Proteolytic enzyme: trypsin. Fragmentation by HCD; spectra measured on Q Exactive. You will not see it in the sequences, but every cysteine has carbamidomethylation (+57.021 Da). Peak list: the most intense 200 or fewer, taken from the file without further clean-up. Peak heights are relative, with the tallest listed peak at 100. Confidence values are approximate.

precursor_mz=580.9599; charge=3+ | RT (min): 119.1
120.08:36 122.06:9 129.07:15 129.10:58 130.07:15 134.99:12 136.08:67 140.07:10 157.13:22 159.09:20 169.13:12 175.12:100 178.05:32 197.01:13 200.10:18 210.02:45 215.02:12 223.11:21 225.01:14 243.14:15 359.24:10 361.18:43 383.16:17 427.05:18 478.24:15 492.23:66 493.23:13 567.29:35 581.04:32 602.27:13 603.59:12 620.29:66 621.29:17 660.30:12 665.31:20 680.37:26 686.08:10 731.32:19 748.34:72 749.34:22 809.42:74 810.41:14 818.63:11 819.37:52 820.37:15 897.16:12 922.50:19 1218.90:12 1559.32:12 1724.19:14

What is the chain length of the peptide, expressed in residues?
Residue count: 16.

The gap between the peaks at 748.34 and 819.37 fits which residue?
The interval measures 71.03 and matches alanine (A), residue mass 71.04.

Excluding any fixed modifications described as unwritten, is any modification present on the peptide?
No, there is none to report.

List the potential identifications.
GTHSLALELAQQMADR (secure, 99%)

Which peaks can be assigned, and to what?
175.12  y1
809.42  b8
748.34  y6
620.29  y5
492.23  y4
819.37  y7
361.18  y3
567.29  b6
680.37  b7
749.34  y6 isotope
922.50  b9
731.32  y6-NH3
200.10  internal AQ
621.29  y5 isotope
383.16  b4
243.14  internal LE
478.24  b5-H2O
820.37  y7 isotope
810.41  b8 isotope
602.27  y5-H2O
493.23  y4 isotope

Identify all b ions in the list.
b4, b6, b7, b8 and b9.

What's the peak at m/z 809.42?
The m/z 809.42 peak is b8, meaning the first 8 residues (GTHSLALE), charge 1+.